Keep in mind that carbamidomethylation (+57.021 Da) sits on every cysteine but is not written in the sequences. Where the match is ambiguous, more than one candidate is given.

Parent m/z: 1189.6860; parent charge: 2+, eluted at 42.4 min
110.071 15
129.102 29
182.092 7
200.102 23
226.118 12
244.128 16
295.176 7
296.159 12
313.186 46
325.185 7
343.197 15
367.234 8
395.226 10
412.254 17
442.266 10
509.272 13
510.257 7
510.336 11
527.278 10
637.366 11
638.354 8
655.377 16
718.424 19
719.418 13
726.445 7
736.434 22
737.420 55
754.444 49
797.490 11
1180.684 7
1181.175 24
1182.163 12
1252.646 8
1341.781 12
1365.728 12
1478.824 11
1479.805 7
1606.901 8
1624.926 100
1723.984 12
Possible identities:
- QAIVDKVPSVSSSALVSSLHLLK [90%]
Chemical formula: C106H184N28O33
Theoretical neutral mass: 2377.3581 Da
Protein match: Coatomer subunit gamma-1 (COPG1, Q9Y678)
Location: 146-168
Precursor neutral mass: 2377.357 Da
Order taken from the database: Q1-A2, P8-V10, S11-V16, S17-L19, H20-K23
Marked peaks:
110.071 15 immonium H
129.102 29 y1-H2O+
182.092 7 b2-H2O+
200.102 23 b2+
226.118 12 ?
244.128 16 int. DK
295.176 7 b3-H2O+
296.159 12 b3-NH3+
313.186 46 b3+
325.185 7 ?
343.197 15 int. VDK
367.234 8 ?
395.226 10 b4-NH3+
412.254 17 b4+
442.266 10 int. VDKV
509.272 13 b5-H2O+
510.257 7 b5-NH3+
510.336 11 y4+
527.278 10 b5+
637.366 11 b6-H2O+
638.354 8 b6-NH3+
655.377 16 b6+
718.424 19 ?
719.418 13 ?
726.445 7 a7+
736.434 22 b7-H2O+
737.420 55 b7-NH3+
754.444 49 b7+
797.490 11 y7+
1180.684 7 parent-H2O++
1181.175 24 parent-NH3++
1182.163 12 ?
1252.646 8 ?
1341.781 12 y13+
1365.728 12 ?
1478.824 11 ?
1479.805 7 ?
1606.901 8 y16-H2O+
1624.926 100 y16+
1723.984 12 y17+

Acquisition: Species of origin: Homo sapiens. The sample: run type: fraction series; strain: MHCC97H; material: cells; health: hepatocellular carcinoma; method: Q Exactive, data-dependent LC-MS/MS. Fragmentation was done with HCD.